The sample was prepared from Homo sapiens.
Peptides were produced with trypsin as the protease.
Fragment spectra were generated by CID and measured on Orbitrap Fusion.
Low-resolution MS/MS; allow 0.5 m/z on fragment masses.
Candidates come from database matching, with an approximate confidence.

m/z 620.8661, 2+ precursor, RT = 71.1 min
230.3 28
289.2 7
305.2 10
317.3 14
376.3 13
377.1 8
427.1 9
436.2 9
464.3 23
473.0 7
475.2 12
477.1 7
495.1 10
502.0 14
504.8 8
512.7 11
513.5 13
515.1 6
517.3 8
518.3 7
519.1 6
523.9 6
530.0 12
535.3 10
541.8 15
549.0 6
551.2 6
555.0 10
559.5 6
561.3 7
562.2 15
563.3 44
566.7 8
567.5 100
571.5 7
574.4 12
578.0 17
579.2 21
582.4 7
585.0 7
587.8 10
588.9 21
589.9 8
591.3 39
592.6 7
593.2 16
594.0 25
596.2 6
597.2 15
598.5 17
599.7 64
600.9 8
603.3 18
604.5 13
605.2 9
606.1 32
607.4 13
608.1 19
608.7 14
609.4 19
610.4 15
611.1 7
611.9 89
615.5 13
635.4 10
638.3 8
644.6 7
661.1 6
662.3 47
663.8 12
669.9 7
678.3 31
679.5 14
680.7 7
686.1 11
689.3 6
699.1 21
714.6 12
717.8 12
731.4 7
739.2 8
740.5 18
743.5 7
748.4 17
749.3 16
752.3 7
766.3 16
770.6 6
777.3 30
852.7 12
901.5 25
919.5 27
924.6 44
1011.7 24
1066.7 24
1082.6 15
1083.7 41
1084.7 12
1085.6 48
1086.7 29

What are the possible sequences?
[TMT6plex]-SFVVSK[Acetyl]FR - 99%

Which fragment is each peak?
579.2  y4
678.3  y5
777.3  y6
924.6  y7
317.3  b1
464.3  b2
563.3  b3
662.3  b4
919.5  b6
1066.7  b7
475.2  y3-NH3
561.3  y4-H2O
731.4  b5-H2O
901.5  b6-H2O
289.2  a1
436.2  a2
535.3  a3
611.9  prec-H2O²⁺
679.5  y5 M+1

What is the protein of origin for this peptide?
Protein SON (SON, P18583), residues 11 to 18.

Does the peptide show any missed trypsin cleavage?
There are none.

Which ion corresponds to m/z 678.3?
m/z 678.3 is labelled y5, which refers to the last 5 residues (VSKFR), charge 1+.

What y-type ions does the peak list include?
y4, y5, y6 and y7.